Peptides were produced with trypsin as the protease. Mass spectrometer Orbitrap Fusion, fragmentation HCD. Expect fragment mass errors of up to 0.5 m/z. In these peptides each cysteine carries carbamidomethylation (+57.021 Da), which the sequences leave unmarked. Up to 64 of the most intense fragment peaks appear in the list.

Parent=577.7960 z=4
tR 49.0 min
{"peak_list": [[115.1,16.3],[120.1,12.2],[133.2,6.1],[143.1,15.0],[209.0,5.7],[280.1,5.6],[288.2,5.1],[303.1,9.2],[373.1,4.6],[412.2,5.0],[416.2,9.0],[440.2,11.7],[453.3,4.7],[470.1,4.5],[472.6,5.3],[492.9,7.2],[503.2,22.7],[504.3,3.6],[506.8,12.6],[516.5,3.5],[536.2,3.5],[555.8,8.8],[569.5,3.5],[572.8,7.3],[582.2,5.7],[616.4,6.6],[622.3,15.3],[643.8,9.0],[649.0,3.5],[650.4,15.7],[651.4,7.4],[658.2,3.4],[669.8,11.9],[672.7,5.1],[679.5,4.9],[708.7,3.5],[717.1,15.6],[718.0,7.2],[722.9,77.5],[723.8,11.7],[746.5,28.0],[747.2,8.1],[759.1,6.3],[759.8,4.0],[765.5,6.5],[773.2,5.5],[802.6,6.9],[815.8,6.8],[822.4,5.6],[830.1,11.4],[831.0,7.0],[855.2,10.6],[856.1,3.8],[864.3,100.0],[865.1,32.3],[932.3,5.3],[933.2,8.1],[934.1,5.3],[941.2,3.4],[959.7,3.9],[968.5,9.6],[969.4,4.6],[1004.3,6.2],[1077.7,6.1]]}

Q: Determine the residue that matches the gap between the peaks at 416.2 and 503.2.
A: Observed 87.0, residue mass 87.0, matched to serine (S).

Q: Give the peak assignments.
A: 115.1 a2 | 120.1 immonium F | 143.1 b2 | 288.2 y2 | 303.1 b3 | 416.2 y3 | 503.2 y4 | 504.3 y4 iso1 | 582.2 b6 | 622.3 y17+++ | 650.4 y5 | 651.4 y5 iso1 | 679.5 b14++ | 722.9 y20+++ | 746.5 y21+++ | 822.4 y7 | 830.1 b17++ | 864.3 y16++ | 968.5 y18++

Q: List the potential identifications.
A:
1) AACAAHPGIRPALAEGDFSQLR (confidence 0.99)

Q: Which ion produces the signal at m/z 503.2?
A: m/z 503.2 is y4: the last 4 residues (SQLR), charge 1+.